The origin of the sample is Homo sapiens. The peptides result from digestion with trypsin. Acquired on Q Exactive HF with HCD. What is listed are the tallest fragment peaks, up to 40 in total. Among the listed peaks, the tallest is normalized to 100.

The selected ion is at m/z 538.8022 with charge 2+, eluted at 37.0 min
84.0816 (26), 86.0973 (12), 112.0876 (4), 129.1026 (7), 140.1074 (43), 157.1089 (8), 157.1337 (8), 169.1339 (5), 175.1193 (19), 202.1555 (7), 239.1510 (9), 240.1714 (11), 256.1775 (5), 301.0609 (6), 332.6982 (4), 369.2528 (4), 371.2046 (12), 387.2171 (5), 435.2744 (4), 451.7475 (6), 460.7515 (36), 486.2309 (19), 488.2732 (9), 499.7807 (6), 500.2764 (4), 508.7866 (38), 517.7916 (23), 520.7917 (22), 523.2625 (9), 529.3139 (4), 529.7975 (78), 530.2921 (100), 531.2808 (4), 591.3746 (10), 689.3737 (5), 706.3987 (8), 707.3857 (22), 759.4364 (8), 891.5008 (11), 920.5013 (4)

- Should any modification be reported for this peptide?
  None.

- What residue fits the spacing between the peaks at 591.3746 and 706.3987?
  The difference is 115.0241, which corresponds to aspartate (D), residue mass 115.0269.

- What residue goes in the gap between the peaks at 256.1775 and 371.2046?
  Difference 115.0271, in line with aspartate (D) (residue mass 115.0269).

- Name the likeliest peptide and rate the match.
  1) VRDDLRFR | 98%

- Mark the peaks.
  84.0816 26 unknown
86.0973 12 immonium L/I
112.0876 4 immonium R-NH3
129.1026 7 unknown
140.1074 43 unknown
157.1089 8 y1-H2O
157.1337 8 unknown
169.1339 5 unknown
175.1193 19 y1
202.1555 7 unknown
239.1510 9 b2-NH3
240.1714 11 unknown
256.1775 5 b2
301.0609 6 unknown
332.6982 4 unknown
369.2528 4 unknown
371.2046 12 b3
387.2171 5 unknown
435.2744 4 unknown
451.7475 6 b7++
460.7515 36 unknown
486.2309 19 b4
488.2732 9 unknown
499.7807 6 unknown
500.2764 4 unknown
508.7866 38 unknown
517.7916 23 unknown
520.7917 22 unknown
523.2625 9 unknown
529.3139 4 unknown
529.7975 78 parent-H2O++
530.2921 100 parent-NH3++
531.2808 4 unknown
591.3746 10 y4
689.3737 5 y5-NH3
706.3987 8 y5
707.3857 22 unknown
759.4364 8 unknown
891.5008 11 unknown
920.5013 4 unknown

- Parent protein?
  Adenylosuccinate lyase (ADSL, P30566), residues 189 to 196.

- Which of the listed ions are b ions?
  b2, b3, b4 and b7.